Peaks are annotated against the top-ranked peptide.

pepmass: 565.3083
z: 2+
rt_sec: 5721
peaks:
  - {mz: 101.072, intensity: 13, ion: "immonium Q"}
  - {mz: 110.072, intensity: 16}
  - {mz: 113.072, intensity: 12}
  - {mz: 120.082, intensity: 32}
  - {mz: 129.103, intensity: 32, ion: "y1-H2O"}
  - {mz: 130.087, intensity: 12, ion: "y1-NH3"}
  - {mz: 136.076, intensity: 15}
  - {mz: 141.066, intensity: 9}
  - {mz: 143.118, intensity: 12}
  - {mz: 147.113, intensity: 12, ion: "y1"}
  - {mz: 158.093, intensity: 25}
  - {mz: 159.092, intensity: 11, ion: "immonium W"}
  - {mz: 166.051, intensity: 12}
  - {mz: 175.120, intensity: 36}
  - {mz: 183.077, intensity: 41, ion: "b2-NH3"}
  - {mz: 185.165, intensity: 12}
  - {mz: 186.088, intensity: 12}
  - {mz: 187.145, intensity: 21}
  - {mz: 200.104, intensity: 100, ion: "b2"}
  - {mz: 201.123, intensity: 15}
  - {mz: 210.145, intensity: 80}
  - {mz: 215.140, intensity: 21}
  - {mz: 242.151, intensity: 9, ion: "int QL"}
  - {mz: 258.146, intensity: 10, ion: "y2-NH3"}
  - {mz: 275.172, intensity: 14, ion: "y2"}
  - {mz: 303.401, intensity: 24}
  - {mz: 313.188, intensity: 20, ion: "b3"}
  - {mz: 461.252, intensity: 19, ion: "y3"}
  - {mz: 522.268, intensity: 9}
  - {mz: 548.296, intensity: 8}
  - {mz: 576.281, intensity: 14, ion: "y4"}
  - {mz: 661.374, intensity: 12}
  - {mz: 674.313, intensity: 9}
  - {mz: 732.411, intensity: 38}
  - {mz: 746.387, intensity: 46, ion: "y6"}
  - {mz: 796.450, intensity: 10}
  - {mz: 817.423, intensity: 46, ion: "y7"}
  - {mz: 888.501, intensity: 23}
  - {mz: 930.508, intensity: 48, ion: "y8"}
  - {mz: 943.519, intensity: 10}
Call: AQLAGLDWQK
Estimated probability: 0.99
Explained intensity: 49% | Measured neutral mass: 1128.602 Da | Order taken from the database: A1-Q2, G5-L6

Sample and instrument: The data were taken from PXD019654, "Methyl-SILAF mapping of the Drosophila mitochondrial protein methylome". Sample: Drosophila melanogaster. The proteins had been digested by trypsin. These are HCD spectra.